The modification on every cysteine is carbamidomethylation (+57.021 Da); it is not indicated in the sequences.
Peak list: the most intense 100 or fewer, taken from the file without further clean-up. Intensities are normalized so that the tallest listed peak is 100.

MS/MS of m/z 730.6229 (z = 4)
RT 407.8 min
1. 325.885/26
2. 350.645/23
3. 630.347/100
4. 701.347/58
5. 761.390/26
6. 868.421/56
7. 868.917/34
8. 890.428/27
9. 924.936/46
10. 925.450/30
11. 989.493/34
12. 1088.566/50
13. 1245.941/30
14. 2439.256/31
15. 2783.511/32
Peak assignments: 630.347 (y5), 761.390 (y6 +M), 890.428 (y7 +E), 989.493 (y8 +V), 1088.566 (y9 +V), 868.421 (y15 2+), 701.347 (b8), 868.917 (y15 2+ isotope)
Peptide candidates: {"TAITDAAGVASLLSTAECVVVEMPKEEK": 0.90}
Modified residues: only the fixed ones
Share of listed intensity explained: 64%
From protein: Heat shock protein 60 (TRIADDRAFT_54071, B3RR11)
Position in protein: 528-555
Neutral mass: 2918.462 Da
Residues the ladder does not order: T1-G8, V9-L13, S14-V19, P24-K28

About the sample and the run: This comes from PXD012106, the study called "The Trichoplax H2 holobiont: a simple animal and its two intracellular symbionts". Organism: Trichoplax sp. H2. Sample details: material: whole animals. Cleaved with trypsin. How were the spectra acquired? On Q Exactive, using HCD.